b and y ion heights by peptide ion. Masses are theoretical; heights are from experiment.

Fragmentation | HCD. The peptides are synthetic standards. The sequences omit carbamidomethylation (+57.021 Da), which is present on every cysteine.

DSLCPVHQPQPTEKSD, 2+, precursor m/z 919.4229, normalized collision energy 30
203.066 13 b2
316.150 37 b3
349.172 57 y3
476.181 30 b4
478.214 21 y4
672.302 11 b6
676.315 100 y6
681.836 25 y12++
761.851 18 y13++
804.373 8 y7
809.361 53 b7
852.904 23 b15++
861.909 15 y15++
901.426 96 y8
937.420 88 b8
1029.485 8 y9
1162.531 87 b10
1166.544 32 y10
1360.631 9 b12
1362.665 80 y12
1489.674 27 b13

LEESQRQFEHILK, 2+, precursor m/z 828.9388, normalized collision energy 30
147.113 7 y1
243.134 5 b2
260.197 11 y2
373.281 7 y3
510.340 9 y4
642.802 100 b10++
699.344 46 b11++
707.875 11 y11++
743.368 4 b6
755.886 26 b12++
1018.495 5 b8
1147.538 25 b9
1284.597 10 b10
1397.681 11 b11

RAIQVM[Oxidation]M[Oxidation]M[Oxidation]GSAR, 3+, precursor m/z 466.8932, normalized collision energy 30
175.119 13 y1
228.146 5 b2
235.148 24 b4++
246.156 8 y2
269.126 8 y5++
284.682 14 b5++
333.188 10 y3
341.230 30 b3
342.644 16 y6++
358.200 30 b6++
390.210 71 y4
416.162 18 y7++
431.717 7 b7++
465.696 1 y8++
469.288 100 b4
537.245 38 y5
568.357 85 b5
684.280 41 y6
715.392 27 b6
831.316 11 y7
862.427 7 b7
930.384 2 y8

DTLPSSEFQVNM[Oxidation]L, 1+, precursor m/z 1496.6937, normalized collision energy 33
217.082 32 b2
279.137 58 y2
330.166 16 b3
393.180 100 y3
427.219 10 b4
514.251 20 b5
620.307 20 y5
730.325 29 b7
767.376 15 y6
877.394 29 b8
1005.452 18 b9
1167.535 19 y10

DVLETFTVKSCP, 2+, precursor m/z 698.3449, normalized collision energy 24
116.071 91 y1
215.103 76 b2
276.101 20 y2
328.187 70 b3
363.133 12 y3
457.229 49 b4
491.228 58 y4
517.282 6 b9++
534.755 6 y9++
558.277 36 b5
560.798 3 b10++
590.297 33 y5
591.297 34 y10++
640.813 8 b11++
691.344 74 y6
705.345 11 b6
806.393 16 b7
838.413 80 y7
905.461 9 b8
939.460 100 y8
1068.503 52 y9
1120.589 13 b10
1181.587 17 y10
1280.619 40 b11

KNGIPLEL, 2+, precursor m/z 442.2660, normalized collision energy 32
132.102 99 y1
255.655 10 b5++
261.145 9 y2
300.167 4 b3
312.197 3 b6++
374.229 2 y3
413.251 100 b4
471.281 15 y4
510.303 49 b5
623.388 74 b6
752.430 28 b7

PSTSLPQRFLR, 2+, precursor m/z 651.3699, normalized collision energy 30
175.119 100 y1
185.092 17 b2
286.140 7 b3
373.172 22 b4
465.288 7 y7++
486.256 6 b5
507.772 5 b9++
508.804 8 y8++
559.327 7 y9++
564.314 6 b10++
602.844 21 y10++
816.484 29 y6
867.468 9 b8
1127.621 58 b10

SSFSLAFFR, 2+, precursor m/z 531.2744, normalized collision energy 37
175.071 20 b2
175.119 27 y1
322.140 9 b3
322.187 10 y2
409.172 7 b4
469.256 26 y3
522.256 2 b5
540.293 100 y4
653.377 61 y5
740.409 89 y6
887.477 35 y7
974.509 4 y8